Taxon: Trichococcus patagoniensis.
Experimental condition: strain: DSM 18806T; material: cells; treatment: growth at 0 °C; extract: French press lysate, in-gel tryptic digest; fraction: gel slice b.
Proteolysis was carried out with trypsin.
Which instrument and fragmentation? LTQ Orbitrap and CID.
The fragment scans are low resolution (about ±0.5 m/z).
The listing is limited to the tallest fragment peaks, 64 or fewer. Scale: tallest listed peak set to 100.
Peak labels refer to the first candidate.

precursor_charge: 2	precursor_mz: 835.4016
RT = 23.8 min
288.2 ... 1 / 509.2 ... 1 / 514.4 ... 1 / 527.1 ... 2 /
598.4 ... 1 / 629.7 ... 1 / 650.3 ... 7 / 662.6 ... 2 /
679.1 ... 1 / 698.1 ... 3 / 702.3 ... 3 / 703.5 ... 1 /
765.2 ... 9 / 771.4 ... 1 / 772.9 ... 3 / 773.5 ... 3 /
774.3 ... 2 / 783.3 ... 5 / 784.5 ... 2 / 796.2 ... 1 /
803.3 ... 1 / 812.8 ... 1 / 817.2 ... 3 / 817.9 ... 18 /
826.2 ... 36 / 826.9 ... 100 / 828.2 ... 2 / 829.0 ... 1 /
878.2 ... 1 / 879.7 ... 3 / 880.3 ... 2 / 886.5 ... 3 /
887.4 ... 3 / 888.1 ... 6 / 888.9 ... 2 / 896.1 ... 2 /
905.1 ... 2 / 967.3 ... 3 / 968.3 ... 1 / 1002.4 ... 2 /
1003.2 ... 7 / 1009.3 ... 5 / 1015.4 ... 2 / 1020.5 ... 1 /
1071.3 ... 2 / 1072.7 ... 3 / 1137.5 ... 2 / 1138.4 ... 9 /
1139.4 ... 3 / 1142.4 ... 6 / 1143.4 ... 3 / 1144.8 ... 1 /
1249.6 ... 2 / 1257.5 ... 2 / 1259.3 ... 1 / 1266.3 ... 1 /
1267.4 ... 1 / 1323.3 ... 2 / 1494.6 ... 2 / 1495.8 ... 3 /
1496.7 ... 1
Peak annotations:
  650.3 y5
  765.2 y6 +D
  880.3 y7 +D
  1009.3 y8 +E
  1138.4 y9 +E
  698.1 y12(2+) +AGK
  1495.8 b13
  887.4 b8-H2O
  888.1 b8-NH3
  1003.2 b9-NH3
  826.2 parent-H2O(2+)
  1139.4 y9 isotope
  1496.7 b13 isotope
Call: QFAGKEEDDNTFLR
Confidence in the match: 0.99
Alternatives: -
Elemental formula: C72H108N20O26
Theoretical neutral mass: 1668.7744 Da
Error: +8.5 ppm
Bonds covered: 7 of 13
Source protein: ATPase subunit of ABC transporter with duplicated ATPase domains (C8U37_1239, A0A2T5IBQ4)
Species: Trichococcus patagoniensis
Measured neutral mass: 1668.789 Da